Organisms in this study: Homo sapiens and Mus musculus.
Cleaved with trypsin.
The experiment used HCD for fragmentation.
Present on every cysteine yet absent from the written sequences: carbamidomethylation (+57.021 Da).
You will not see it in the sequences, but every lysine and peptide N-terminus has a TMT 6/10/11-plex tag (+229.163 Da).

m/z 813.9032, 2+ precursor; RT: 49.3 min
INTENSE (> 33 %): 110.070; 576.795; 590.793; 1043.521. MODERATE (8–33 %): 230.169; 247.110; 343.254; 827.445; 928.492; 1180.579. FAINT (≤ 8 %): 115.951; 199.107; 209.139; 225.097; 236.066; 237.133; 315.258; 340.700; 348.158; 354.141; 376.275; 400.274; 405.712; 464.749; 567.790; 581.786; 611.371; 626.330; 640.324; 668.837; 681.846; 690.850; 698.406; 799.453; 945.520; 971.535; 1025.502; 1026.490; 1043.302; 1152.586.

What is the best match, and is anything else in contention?
LGPNSETDHVTPM
Assignment confidence: 99%

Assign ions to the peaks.
1043.521 = b(8), 590.793 = b(9)(2+), 110.070 = imm H, 247.110 = y(2), 230.169 = whole tag, 827.445 = b(6), 1180.579 = b(9), 928.492 = b(7), 343.254 = b(1), 400.274 = b(2), 348.158 = y(3), 611.371 = b(4), 698.406 = b(5), 681.846 = b(11)-18(2+), 315.258 = a(1), 1025.502 = b(8)-18, 237.133 = internal HV, 581.786 = b(9)-18(2+), 640.324 = b(10)(2+), 799.453 = a(6), 199.107 = internal TP, 354.141 = internal TDH, 1152.586 = a(9), 1026.490 = b(8)-17, 690.850 = b(11)(2+), 209.139 = internal HV-28

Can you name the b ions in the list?
b1, b2, b4, b5, b6, b7, b8, b9, b10 and b11.

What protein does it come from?
Triple functional domain protein (TRIO, O75962, Homo sapiens), residues 1047 to 1059; the same sequence is also encoded elsewhere (other genes: 1).

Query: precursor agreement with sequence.
The computed m/z is 813.9034; the error is therefore -0.2 ppm.

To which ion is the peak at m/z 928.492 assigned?
The peak at m/z 928.492 comes from b(7), that is, the first 7 residues (LGPNSET), charge 1+.